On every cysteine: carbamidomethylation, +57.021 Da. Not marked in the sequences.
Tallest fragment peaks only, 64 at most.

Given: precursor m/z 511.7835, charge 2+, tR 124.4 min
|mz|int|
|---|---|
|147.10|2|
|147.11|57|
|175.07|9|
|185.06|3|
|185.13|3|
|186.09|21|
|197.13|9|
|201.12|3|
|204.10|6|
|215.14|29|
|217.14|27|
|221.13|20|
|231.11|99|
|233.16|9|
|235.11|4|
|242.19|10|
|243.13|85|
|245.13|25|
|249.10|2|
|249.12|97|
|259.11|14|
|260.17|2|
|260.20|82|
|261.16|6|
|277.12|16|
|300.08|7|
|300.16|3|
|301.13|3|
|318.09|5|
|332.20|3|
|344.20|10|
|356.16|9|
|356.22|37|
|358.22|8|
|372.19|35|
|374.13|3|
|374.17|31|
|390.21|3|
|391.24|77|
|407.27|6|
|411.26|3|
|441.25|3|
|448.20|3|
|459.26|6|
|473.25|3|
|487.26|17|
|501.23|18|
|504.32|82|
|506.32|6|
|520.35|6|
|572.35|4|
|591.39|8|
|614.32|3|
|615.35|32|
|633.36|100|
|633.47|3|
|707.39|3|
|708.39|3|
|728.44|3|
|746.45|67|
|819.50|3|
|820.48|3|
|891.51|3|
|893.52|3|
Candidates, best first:
- EFLEIMLK (99%)
Modified residues: none
Formula: C48H79N9O13S
Theoretical neutral mass: 1021.5518 Da
Precursor mass error: +0.6 ppm
Intensity explained: 78%
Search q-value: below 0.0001
Order not fixed by the main ion series: none
Peaks accounted for: 147.11 = y1; 215.14 = LE-CO internal; 217.14 = IM-CO internal; 233.16 = FL-CO internal; 242.19 = y2-H2O; 243.13 = LE internal; 245.13 = IM internal; 249.12 = a2; 259.11 = b2-H2O; 260.20 = y2; 261.16 = FL internal; 277.12 = b2; 356.16 = EIM-H2O internal; 356.22 = LEI internal; 358.22 = IML internal; 372.19 = b3-H2O; 374.17 = EIM internal; 391.24 = y3; 487.26 = LEIM internal; 501.23 = b4-H2O; 504.32 = y4; 614.32 = b5-H2O; 615.35 = y5-H2O; 633.36 = y5; 728.44 = y6-H2O; 746.45 = y6; 893.52 = y7

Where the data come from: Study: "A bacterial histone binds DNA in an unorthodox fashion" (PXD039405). Sample conditions: organism: Bdellovibrio bacteriovorus; material: cells; extract: whole cell extract; method: Q Exactive, HCD, 120 min gradient. Protease: trypsin. Dissociation method: HCD.